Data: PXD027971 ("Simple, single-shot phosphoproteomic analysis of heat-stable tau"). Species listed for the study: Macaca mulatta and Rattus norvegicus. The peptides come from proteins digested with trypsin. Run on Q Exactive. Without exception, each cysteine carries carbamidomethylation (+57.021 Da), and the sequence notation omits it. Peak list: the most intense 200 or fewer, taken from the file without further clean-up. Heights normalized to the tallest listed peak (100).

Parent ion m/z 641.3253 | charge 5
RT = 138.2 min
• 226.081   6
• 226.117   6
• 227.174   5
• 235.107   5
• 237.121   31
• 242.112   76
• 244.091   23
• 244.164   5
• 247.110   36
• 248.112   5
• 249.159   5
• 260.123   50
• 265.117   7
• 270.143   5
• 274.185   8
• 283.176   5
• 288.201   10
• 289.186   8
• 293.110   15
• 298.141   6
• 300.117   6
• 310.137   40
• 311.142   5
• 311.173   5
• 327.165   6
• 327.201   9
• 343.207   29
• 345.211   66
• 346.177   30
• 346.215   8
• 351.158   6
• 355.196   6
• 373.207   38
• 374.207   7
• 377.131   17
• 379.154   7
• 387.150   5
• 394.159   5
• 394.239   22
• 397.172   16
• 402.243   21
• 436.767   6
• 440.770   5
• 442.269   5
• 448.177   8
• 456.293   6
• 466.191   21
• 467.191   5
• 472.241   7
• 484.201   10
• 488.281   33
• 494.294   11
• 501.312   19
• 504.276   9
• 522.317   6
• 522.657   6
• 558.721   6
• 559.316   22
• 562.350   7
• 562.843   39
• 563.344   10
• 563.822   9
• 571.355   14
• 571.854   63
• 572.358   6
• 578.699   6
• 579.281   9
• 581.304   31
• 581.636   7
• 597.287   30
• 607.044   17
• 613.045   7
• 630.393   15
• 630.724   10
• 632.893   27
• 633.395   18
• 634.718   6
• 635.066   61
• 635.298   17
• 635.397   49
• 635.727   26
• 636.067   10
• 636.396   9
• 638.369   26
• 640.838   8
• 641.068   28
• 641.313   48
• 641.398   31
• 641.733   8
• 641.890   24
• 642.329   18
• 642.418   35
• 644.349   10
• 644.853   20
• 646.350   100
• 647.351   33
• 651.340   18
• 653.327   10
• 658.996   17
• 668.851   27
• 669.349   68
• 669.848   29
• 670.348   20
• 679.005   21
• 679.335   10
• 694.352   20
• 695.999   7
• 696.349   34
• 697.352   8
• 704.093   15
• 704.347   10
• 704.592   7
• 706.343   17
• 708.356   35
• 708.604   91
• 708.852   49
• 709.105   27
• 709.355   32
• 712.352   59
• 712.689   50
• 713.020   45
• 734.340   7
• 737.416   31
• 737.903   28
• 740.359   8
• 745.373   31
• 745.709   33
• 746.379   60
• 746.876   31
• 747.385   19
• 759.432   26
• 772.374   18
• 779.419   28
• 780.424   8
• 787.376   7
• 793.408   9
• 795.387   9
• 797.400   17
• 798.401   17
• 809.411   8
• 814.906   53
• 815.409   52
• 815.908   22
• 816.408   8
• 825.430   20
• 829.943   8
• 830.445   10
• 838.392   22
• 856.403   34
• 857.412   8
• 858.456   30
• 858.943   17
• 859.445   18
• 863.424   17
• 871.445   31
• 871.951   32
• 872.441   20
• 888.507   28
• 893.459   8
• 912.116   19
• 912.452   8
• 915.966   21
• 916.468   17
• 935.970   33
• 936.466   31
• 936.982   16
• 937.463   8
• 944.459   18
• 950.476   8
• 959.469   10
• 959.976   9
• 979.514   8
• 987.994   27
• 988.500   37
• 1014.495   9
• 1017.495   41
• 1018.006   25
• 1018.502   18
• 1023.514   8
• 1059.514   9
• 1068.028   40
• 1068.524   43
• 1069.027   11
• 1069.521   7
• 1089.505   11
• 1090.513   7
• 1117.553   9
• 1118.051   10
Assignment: TTGIPPDSSLVTYELHSRPEQDKFSQAAK
Confidence: good
Molecular formula: C140H220N38O48
Theoretical neutral mass: 3201.5942 Da
Error: -1.3 ppm
Matched intensity: 34%
Bonds covered: 13 of 28
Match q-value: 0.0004
Order not fixed by the main ion series: T1-G3, P5-S9, S17-K23, S25-Q26, A27-K29
Peak identities: b3-H2O = 242.112 | a4 = 345.211 | y13++ = 746.379 | y18+++ = 712.352 | y14++ = 814.906 | y14++ 13C = 815.409 | y18+++ 13C = 712.689 | b3 = 260.123 | y18+++ 13C2 = 713.020 | y18++ 13C = 1068.524 | y17++ = 1017.495 | y18++ = 1068.028 | int PPD = 310.137 | b4 = 373.207 | b9 = 856.403 | y16++ = 935.970 | y19+++ 13C = 745.709 | y15++ 13C = 871.951 | y15+++ = 581.304 | y16++ 13C = 936.466 | y15++ = 871.445 | y13++ 13C = 746.876 | y19+++ = 745.373 | int PPDSSL = 597.287 | b9-H2O = 838.392 | y14++ 13C2 = 815.908 | y12-NH3++ = 694.352 | y13++ 13C2 = 747.385 | y6 = 651.340 | int PPDS = 397.172 | y18++ 13C2 = 1069.027 | int PPDSS = 484.201 | y19++ 13C = 1118.051 | y5 = 504.276 | y18-NH3++ = 1059.514 | y19++ = 1117.553 | a4 13C = 346.215 | y3 = 289.186 | y14++ 13C3 = 816.408 | b9 13C = 857.412 | y18++ 13C3 = 1069.521 | y15+++ 13C = 581.636 | b4 13C = 374.207 | b4-H2O = 355.196 | int PDS = 300.117 | int TYE = 394.159 | int PPD 13C = 311.142 | int PDSS = 387.150